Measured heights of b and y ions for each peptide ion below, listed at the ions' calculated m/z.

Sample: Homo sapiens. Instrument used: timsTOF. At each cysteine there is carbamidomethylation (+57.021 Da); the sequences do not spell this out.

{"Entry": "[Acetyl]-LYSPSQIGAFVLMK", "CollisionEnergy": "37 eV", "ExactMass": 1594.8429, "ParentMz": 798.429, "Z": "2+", "ms2": [[278.153,31,"y2"],[319.165,80,"b2"],[391.237,20,"y3"],[406.197,100,"b3"],[490.306,29,"y4"],[503.250,37,"b4"],[590.282,15,"b5"],[637.374,63,"y5"],[708.411,27,"y6"],[718.341,65,"b6"],[765.433,93,"y7"],[831.425,21,"b7"],[878.517,88,"y8"],[888.446,16,"b8"],[959.483,24,"b9"],[1006.575,11,"y9"],[1093.607,44,"y10"],[1190.660,83,"y11"],[1277.692,37,"y12"],[1318.704,21,"b12"],[1440.755,45,"y13"]]}

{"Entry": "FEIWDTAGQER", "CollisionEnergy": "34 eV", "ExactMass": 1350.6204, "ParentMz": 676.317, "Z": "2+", "ms2": [[277.118,72,"b2"],[304.162,6,"y2"],[390.202,23,"b3"],[432.220,2,"y3"],[489.242,48,"y4"],[560.279,28,"y5"],[576.282,10,"b4"],[661.326,70,"y6"],[691.309,11,"b5"],[776.353,100,"y7"],[792.356,6,"b6"],[863.393,5,"b7"],[920.415,2,"b8"],[962.433,94,"y8"],[1075.517,18,"y9"],[1177.516,4,"b10"],[1204.559,4,"y10"]]}

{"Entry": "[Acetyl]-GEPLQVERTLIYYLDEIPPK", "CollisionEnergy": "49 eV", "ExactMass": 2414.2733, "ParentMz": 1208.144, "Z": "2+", "ms2": [[454.302,82,"y4"],[583.345,88,"y5"],[1052.537,98,"b9"],[1137.583,41,"y9"],[1165.621,65,"b10"],[1250.667,76,"y10"],[1278.705,100,"b11"]]}

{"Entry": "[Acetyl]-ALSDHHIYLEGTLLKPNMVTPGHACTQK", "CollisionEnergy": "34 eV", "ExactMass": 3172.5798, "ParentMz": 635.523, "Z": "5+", "ms2": [[227.139,30,"b2"],[372.677,99,"y6²⁺"],[376.219,29,"y3"],[408.704,81,"b7²⁺"],[429.198,58,"b4"],[449.714,90,"y8²⁺"],[490.235,53,"b8²⁺"],[500.237,36,"y9²⁺"],[536.250,53,"y4"],[546.777,46,"b9²⁺"],[549.772,77,"y10²⁺"],[566.257,37,"b5"],[607.287,30,"y5"],[611.299,49,"b10²⁺"],[615.292,100,"y11²⁺"],[639.809,78,"b11²⁺"],[672.313,19,"y12²⁺"],[690.333,29,"b12²⁺"],[703.316,75,"b6"],[720.840,46,"y13²⁺"],[744.346,19,"y6"],[746.875,51,"b13²⁺"],[801.367,37,"y7"],[803.417,66,"b14²⁺"],[816.400,33,"b7"],[867.465,39,"b15²⁺"],[897.971,45,"y16²⁺"],[898.420,29,"y8"],[948.495,26,"y17²⁺"],[973.013,65,"b17²⁺"],[977.006,40,"y18²⁺"],[979.463,54,"b8"],[999.468,35,"y9"],[1092.547,23,"b9"],[1098.536,30,"y10"],[1221.590,25,"b10"],[1229.577,34,"y11"],[1343.620,33,"y12"],[1379.659,61,"b12"],[1568.767,43,"y14"]]}

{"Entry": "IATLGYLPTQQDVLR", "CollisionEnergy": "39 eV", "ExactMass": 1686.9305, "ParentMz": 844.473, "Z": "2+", "ms2": [[286.176,39,"b3"],[288.203,19,"y2"],[387.271,21,"y3"],[399.260,25,"b4"],[456.282,18,"b5"],[502.298,20,"y4"],[619.345,60,"b6"],[630.357,11,"y5"],[732.429,41,"b7"],[859.463,17,"y7"],[930.529,10,"b9"],[956.516,100,"y8"],[1058.588,14,"b10"],[1069.600,41,"y9"],[1232.663,25,"y10"],[1289.685,30,"y11"]]}

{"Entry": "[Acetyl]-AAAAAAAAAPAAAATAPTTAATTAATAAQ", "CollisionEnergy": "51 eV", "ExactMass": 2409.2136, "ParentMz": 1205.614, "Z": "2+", "ms2": [[327.166,36,"b4"],[390.198,38,"y4"],[398.203,70,"b5"],[461.235,39,"y5"],[469.241,100,"b6"],[532.273,56,"y6"],[540.278,71,"b7"],[611.315,78,"b8"],[633.320,38,"y7"],[682.352,67,"b9"],[779.405,61,"b10"],[850.442,39,"b11"],[921.479,22,"b12"],[992.516,35,"b13"],[1063.553,47,"b14"],[1175.590,50,"y13"],[1246.627,32,"y14"],[1418.712,41,"y16"],[1489.749,27,"y17"]]}

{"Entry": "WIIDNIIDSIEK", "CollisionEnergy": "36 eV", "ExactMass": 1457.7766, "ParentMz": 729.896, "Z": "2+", "ms2": [[276.155,59,"y2"],[300.171,60,"b2"],[413.255,32,"b3"],[476.271,65,"y4"],[528.282,23,"b4"],[591.298,31,"y5"],[642.325,20,"b5"],[704.383,99,"y6"],[755.409,40,"b6"],[817.467,78,"y7"],[868.493,31,"b7"],[931.509,17,"y8"],[983.520,13,"b8"],[1046.536,49,"y9"],[1070.552,36,"b9"],[1159.620,100,"y10"],[1183.636,37,"b10"],[1272.705,13,"y11"]]}

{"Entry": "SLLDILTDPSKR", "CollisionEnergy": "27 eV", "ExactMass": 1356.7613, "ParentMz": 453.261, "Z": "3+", "ms2": [[408.732,48,"y7²⁺"],[429.234,24,"b4"],[465.274,90,"y8²⁺"],[487.299,100,"y4"],[522.788,45,"y9²⁺"],[579.330,54,"y10²⁺"],[602.326,40,"y5"],[703.373,69,"y6"],[816.457,29,"y7"],[1044.568,40,"y9"]]}

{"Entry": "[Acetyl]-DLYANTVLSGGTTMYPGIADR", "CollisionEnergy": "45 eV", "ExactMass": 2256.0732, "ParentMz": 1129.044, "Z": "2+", "ms2": [[271.129,5,"b2"],[290.146,6,"y2"],[361.183,18,"y3"],[434.192,13,"b3"],[474.267,6,"y4"],[505.229,15,"b4"],[531.289,5,"y5"],[619.272,8,"b5"],[628.341,100,"y6"],[720.320,21,"b6"],[791.405,35,"y7"],[819.388,29,"b7"],[922.445,9,"y8"],[932.472,32,"b8"],[1019.504,12,"b9"],[1023.493,9,"y9"],[1076.526,1,"b10"],[1124.541,6,"y10"],[1133.547,4,"b11"],[1181.562,6,"y11"],[1234.595,7,"b12"],[1238.583,17,"y12"],[1325.615,12,"y13"],[1335.643,2,"b13"],[1438.699,7,"y14"],[1466.683,2,"b14"],[1537.768,1,"y15"],[1629.746,2,"b15"],[1638.816,1,"y16"]]}

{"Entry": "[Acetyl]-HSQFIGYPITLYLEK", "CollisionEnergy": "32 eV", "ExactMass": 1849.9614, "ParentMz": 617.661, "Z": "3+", "ms2": [[267.109,65,"b2"],[356.674,74,"b6²⁺"],[389.239,40,"y3"],[395.167,30,"b3"],[486.732,69,"b8²⁺"],[488.789,57,"y8²⁺"],[542.236,54,"b4"],[543.274,54,"b9²⁺"],[552.303,44,"y4"],[655.320,13,"b5"],[665.387,22,"y5"],[712.341,95,"b6"],[766.435,100,"y6"],[875.405,28,"b7"],[879.519,50,"y7"],[976.571,49,"y8"],[1186.589,30,"b10"],[1196.656,23,"y10"]]}

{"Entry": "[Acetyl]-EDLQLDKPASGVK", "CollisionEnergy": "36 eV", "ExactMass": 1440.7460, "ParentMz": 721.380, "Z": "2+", "ms2": [[287.087,47,"b2"],[390.235,94,"y4"],[400.171,100,"b3"],[528.230,45,"b4"],[558.325,48,"y6"],[641.314,71,"b5"],[686.420,47,"y7"],[801.446,43,"y8"],[884.436,64,"b7"],[914.531,41,"y9"],[1042.589,42,"y10"],[1155.673,23,"y11"],[1196.579,33,"b11"]]}

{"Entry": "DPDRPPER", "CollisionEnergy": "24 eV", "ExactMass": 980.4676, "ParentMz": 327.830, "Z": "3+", "ms2": [[213.087,34,"b2"],[304.162,67,"y2"],[327.688,100,"y5²⁺"],[385.201,88,"y6²⁺"],[401.214,32,"y3"],[433.728,72,"y7²⁺"],[498.267,57,"y4"]]}

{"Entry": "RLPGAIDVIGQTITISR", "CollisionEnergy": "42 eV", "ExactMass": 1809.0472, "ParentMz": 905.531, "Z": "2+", "ms2": [[424.267,70,"b4"],[476.283,53,"y4"],[723.415,44,"b7"],[818.473,100,"y7"],[822.483,37,"b8"],[875.495,23,"y8"],[992.589,49,"b10"],[1087.647,66,"y10"],[1120.647,75,"b11"]]}

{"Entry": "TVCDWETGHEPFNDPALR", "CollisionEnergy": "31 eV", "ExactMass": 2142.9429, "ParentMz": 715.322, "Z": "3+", "ms2": [[361.154,21,"b3"],[456.293,39,"y4"],[465.246,52,"y8²⁺"],[476.181,37,"b4"],[571.320,18,"y5"],[608.240,25,"b10²⁺"],[626.807,18,"y11²⁺"],[677.331,32,"y12²⁺"],[685.363,29,"y6"],[741.852,28,"y13²⁺"],[791.303,19,"b6"],[832.431,16,"y7"],[834.892,81,"y14²⁺"],[844.836,22,"b14²⁺"],[892.405,48,"y15²⁺"],[929.484,23,"y8"],[972.421,100,"y16²⁺"],[1058.526,14,"y9"],[1195.585,17,"y10"],[1482.697,16,"y13"]]}